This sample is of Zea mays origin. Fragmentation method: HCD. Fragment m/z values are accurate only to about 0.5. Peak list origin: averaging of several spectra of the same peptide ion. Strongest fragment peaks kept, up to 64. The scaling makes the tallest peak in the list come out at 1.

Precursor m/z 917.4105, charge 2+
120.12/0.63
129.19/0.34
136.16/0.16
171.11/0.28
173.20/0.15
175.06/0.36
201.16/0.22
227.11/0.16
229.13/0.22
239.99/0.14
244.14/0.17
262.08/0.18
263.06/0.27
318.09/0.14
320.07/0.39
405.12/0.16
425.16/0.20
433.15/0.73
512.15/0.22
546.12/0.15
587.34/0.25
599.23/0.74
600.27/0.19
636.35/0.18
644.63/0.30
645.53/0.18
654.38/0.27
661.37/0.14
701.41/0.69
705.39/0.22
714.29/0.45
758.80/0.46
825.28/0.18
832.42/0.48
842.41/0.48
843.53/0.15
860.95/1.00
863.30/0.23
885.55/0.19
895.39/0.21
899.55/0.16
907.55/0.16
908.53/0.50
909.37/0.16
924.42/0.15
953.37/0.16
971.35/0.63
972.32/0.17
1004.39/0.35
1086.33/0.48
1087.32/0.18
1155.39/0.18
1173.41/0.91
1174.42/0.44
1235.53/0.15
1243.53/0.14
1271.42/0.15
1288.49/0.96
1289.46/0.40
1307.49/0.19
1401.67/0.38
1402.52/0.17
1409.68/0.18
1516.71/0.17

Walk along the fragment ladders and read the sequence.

Neutral precursor mass: 1832.806 Da, from m/z 917.4105 at charge 2+.

From a start of water plus a proton (19.018), the y ions read from the C-terminal end:
y1 175.06: +156.04 = R
y2 262.08: +87.02 = S
y3 425.16: +163.08 = Y
y4 512.15: +86.99 = S
y5 599.23: +87.08 = S
y6 714.29: +115.06 = D
y7 842.41: +128.12 = K/Q
y8 971.35: +128.94 = E
y9 1086.33: +114.98 = D
y10 1173.41: +87.08 = S
y11 1288.49: +115.08 = D
y12 1401.67: +113.18 = L/I
y13 1516.71: +115.04 = D
From the end of the y ladder to the whole peptide (MH+): 317.10 = a mass that would fit M + W

The b-ion series, read from the N-terminus, with a start of 1.007 (one proton):
b2 171.11: +170.10 = a mass that would fit A + V, or G + L/I
b3 318.09: +146.98 = F
b4 433.15: +115.06 = D
b5 546.12: +112.97 = L/I
b6 661.37: +115.25 = D
b8 863.30: +201.93 = a mass that would fit A + M, or C + V, or D + S, or T + T
b? 1235.53: +372.23 = a mass that would fit W + W
b? 1409.68: +174.15 = a mass that would fit A + C, or S + S
Going from the last b ion to the whole peptide (MH+ minus water): 406.12 = a stretch that the mass alone does not identify

Reading, N- to C-terminus: [gap 170.10]FDLDSDE(K/Q)DSSYSR (unresolved stretches are given as masses). I and L are not distinguished.

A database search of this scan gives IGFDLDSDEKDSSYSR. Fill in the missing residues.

170.10: IG, 170.106 by calculation
Its calculated mass is 1832.806 Da, and the precursor gives 1832.806.

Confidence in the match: confident
Assignments:
- 120.12: imm. F
- 136.16: imm. Y
- 171.11: b2
- 175.06: y1
- 244.14: y2-H2O
- 262.08: y2
- 318.09: b3
- 405.12: a4
- 425.16: y3
- 433.15: b4
- 512.15: y4
- 546.12: b5
- 587.34: y10(2+)
- 599.23: y5
- 600.27: y5 13C
- 644.63: y11(2+)
- 661.37: b6
- 701.41: y12(2+)
- 705.39: b13(2+)
- 714.29: y6
- 758.80: y13(2+)
- 825.28: y7-NH3
- 832.42: y14(2+)
- 842.41: y7
- 843.53: y7 13C
- 860.95: y15(2+)
- 863.30: b8
- 908.53: prec-H2O(2+)
- 953.37: y8-H2O
- 971.35: y8
- 972.32: y8 13C
- 1086.33: y9
- 1087.32: y9 13C
- 1155.39: y10-H2O
- 1173.41: y10
- 1174.42: y10 13C
- 1235.53: b11
- 1271.42: y11-NH3
- 1288.49: y11
- 1289.46: y11 13C
- 1401.67: y12
- 1402.52: y12 13C
- 1409.68: b13
- 1516.71: y13